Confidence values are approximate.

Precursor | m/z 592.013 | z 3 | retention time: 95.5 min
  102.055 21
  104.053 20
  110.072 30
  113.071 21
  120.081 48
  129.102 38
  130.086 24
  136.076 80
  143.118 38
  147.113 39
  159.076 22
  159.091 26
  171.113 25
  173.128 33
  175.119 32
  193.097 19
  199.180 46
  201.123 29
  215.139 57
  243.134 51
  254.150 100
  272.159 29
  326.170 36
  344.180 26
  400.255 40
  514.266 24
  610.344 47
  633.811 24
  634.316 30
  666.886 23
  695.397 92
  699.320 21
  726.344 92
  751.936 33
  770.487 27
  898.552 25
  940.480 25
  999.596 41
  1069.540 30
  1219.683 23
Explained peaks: 147.113 = y_1; 400.255 = y_4; 770.487 = y_7; 898.552 = y_8; 999.596 = y_9; 1219.683 = y_11; 610.344 = y_11 2+; 666.886 = y_12 2+; 695.397 = y_13 2+; 751.936 = y_14 2+; 159.076 = b_2; 272.159 = b_3; 129.102 = y_1-H2O; 130.086 = y_1-NH3; 254.150 = b_3-H2O; 143.118 = int(IG-CO); 171.113 = int(IG); 173.128 = int(SL-CO); 201.123 = int(SL); 215.139 = int(TL); 136.076 = imm(Y)
Top hit: ASLIGLGYTQTLRPGVK
Probability correct: 0.99
Theoretical neutral mass: 1773.0149 Da; Share of listed intensity explained: 58%; Bonds covered: 10 of 16; From protein: Non-selective voltage-gated ion channel VDAC3 (VDAC3, Q9Y277)

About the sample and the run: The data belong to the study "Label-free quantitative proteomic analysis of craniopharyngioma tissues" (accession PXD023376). Organism(s): Homo sapiens. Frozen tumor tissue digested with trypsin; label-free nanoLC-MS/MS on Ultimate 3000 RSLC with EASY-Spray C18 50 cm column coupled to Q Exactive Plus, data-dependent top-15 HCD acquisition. Conditions of this sample: material: tumor tissue; clinical group: adamantinomatous craniopharyngioma. Enzyme: trypsin. Measured on Q Exactive Plus (HCD).